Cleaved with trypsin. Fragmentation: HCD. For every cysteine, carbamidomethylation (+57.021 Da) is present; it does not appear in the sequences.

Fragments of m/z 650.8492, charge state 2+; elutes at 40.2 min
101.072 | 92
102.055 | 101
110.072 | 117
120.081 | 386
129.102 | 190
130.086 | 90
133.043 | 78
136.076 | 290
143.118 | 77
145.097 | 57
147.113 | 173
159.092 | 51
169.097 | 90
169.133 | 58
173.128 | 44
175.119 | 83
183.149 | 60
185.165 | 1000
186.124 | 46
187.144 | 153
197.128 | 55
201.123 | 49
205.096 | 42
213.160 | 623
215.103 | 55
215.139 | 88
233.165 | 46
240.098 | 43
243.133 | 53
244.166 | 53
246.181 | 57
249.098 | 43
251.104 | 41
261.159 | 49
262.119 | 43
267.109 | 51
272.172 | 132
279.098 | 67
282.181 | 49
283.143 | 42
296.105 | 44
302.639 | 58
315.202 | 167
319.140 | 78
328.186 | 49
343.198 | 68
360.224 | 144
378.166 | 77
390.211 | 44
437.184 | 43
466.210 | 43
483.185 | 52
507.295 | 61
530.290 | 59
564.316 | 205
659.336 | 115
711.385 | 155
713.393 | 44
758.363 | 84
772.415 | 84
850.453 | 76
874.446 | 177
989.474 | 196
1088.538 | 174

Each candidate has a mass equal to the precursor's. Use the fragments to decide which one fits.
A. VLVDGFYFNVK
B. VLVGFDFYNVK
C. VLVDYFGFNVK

C; VLVDYFGFNVK.

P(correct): 99%
Peak annotations: 120.08: imm(F); 129.10: y1-H2O; 130.09: y1-NH3; 136.08: imm(Y); 147.11: y1; 185.17: a2; 205.10: FG internal; 213.16: b2; 215.10: VD internal; 246.18: y2; 251.10: DY-CO internal; 262.12: FN internal; 279.10: DY internal; 319.14: GFN internal; 328.19: LVD internal; 343.20: y3-NH3; 360.22: y3; 378.17: VDY internal; 466.21: FGFN internal; 483.19: DYFG internal; 507.30: y4; 564.32: y5; 711.39: y6; 874.45: y7; 989.47: y8; 1088.54: y9